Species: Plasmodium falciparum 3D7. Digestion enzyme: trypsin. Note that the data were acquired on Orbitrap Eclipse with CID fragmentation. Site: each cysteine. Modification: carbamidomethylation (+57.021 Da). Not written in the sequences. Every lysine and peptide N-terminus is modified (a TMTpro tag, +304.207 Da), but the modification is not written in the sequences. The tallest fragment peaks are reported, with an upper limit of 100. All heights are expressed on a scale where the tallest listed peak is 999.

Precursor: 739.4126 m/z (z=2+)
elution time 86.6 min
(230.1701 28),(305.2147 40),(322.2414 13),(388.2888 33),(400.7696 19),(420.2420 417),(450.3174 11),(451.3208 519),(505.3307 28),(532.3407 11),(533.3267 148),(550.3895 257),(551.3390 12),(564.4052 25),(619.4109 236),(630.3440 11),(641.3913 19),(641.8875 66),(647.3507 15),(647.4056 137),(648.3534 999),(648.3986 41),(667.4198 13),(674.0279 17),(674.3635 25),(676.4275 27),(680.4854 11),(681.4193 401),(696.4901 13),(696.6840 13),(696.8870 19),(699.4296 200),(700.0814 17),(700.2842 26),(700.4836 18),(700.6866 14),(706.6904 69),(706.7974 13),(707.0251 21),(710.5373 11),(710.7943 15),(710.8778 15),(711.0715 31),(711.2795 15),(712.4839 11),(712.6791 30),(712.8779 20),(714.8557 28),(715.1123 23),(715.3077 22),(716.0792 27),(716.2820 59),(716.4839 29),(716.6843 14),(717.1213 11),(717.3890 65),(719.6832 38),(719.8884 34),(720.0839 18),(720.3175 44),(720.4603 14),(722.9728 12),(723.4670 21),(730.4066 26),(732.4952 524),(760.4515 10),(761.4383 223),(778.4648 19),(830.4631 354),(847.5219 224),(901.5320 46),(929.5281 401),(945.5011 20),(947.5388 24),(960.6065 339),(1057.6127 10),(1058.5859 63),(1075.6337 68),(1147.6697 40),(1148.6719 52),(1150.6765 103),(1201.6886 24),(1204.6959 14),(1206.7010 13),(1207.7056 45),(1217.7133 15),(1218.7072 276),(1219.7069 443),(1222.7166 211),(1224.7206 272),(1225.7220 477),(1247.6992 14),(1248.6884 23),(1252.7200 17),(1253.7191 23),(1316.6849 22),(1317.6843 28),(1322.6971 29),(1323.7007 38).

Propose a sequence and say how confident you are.
DIDIS(+79.97)VK
How sure: almost certain

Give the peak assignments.
b3: 648.3534
y4-H3PO4: 732.4952
y1: 451.3208
b1: 420.2420
b6-H3PO4: 929.5281
y6-H3PO4: 960.6065
y2: 550.3895
y3-H3PO4: 619.4109
y5-H3PO4: 847.5219
b4: 761.4383
b2: 533.3267
y3: 717.3890
y6: 1058.5859
cleaved tag: 305.2147
a2: 505.3307
precursor-H2O^2+: 730.4066
y5: 945.5011
b3-H2O: 630.3440